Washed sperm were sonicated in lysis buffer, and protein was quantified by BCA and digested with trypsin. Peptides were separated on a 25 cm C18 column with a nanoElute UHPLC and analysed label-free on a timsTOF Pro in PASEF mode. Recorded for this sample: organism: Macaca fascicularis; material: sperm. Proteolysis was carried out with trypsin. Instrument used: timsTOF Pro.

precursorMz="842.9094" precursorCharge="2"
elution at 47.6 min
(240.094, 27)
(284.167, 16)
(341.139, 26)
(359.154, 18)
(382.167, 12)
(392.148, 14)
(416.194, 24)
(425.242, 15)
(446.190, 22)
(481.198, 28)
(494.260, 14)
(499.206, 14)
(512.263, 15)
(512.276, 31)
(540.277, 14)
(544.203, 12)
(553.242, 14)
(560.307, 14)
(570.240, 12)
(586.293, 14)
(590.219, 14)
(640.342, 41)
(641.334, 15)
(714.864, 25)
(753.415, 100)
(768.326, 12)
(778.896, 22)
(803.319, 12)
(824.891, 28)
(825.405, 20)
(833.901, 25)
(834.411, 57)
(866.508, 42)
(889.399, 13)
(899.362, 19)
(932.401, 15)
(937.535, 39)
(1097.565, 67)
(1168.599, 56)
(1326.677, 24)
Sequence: EQTSAAC[Carbamidomethyl]ALLQDLHK
How sure: firm
Close rivals: n/a
Modifications: carbamidomethylation on C7
Calculated monoisotopic mass: 1683.8250 Da
Precursor error: -12.3 ppm
Backbone bonds with an ion: 10 of 14
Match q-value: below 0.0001
Cleavage: one end was not made by the enzyme
Order taken from the database: E1-T3, D12-L13, H14-K15
Fragment matches:
b_2-H2O	240.094
y_2	284.167
b_3-H2O	341.139
b_3	359.154
int AC[Carbamidomethyl]AL	416.194
y_7-NH3++	425.242
b_4	446.190
y_4-H2O	494.260
b_5-H2O	499.206
y_4	512.276
y_9-H2O++	540.277
b_6-H2O	570.240
y_5	640.342
y_6	753.415
precursor-H2O++	833.901
precursor-NH3++	834.411
y_7	866.508
b_9	932.401
y_8	937.535
y_9	1097.565
y_10	1168.599
y_12	1326.677